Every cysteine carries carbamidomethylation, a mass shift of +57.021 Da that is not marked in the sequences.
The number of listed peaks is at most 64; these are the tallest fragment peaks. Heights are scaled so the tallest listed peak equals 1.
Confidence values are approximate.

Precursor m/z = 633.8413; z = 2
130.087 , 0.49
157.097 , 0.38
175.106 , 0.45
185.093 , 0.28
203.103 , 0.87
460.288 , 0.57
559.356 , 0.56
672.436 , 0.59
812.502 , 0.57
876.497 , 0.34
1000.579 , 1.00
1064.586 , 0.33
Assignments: 460.288 y4; 559.356 y5; 672.436 y6; 876.497 y8; 1064.586 y10; 203.103 b2; 812.502 y8-CH4SO; 1000.579 y10-CH4SO; 185.093 b2-H2O; 175.106 a2
Call: TTSTGM[Oxidation]IVTALR 90%
Modifications: oxidation on M6 | Calculated monoisotopic mass: 1265.6649 Da | Backbone bonds with an ion: 5 of 11 | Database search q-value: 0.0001 | Observed mass: 1265.668 Da

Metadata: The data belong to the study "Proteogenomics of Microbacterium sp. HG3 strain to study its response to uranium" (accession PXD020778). Taxonomy: Microbacterium sp. Experimental condition: strain: HG3. The proteins were cleaved with trypsin. Instrument for these spectra: Q Exactive HF.